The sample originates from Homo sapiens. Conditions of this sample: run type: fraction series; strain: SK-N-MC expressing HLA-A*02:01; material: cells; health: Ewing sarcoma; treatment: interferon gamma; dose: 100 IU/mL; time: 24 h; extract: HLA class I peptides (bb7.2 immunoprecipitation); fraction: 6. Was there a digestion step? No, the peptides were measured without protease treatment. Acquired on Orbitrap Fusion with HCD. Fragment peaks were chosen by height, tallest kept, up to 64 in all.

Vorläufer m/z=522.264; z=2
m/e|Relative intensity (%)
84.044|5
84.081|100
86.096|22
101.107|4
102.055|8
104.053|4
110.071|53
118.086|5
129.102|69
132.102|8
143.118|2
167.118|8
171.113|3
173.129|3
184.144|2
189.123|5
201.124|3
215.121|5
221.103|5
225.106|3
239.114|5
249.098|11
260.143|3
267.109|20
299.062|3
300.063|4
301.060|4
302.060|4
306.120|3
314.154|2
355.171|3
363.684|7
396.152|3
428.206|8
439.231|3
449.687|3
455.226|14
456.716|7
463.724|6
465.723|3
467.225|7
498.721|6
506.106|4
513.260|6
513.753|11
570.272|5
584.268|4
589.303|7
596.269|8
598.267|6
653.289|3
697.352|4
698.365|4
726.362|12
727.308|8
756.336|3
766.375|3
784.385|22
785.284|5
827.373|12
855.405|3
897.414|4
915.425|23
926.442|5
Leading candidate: KMSLEHEGL (99%)
Modifications: none | Chemical formula: C44H74N12O15S | Protein: Zinc finger protein 460 (ZNF460, Q14592) | Taxon: Homo sapiens | Observed mass: 1042.513 Da | Residues the ladder does not order: none
Labelled peaks: 84.081 is K-NH3 immonium, 110.071 is H immonium, 915.425 is y8, 784.385 is y7, 86.096 is L/I immonium, 455.226 is y4, 726.362 is b6, 513.753 is parent-NH3 2+, 132.102 is y1, 428.206 is b7 2+, 102.055 is E immonium, 456.716 is b8 2+, 467.225 is internal SLEH, 589.303 is b5, 363.684 is b6 2+, 513.260 is parent-H2O 2+, 189.123 is y2, 84.044 is E-H2O immonium, 101.107 is a1, 897.414 is y8-H2O, 697.352 is y6, 698.365 is a6, 584.268 is y5, 104.053 is M immonium, 396.152 is internal EHE, 260.143 is b2, 766.375 is y7-H2O, 355.171 is b6-NH3 2+, 855.405 is b7, 171.113 is y2-H2O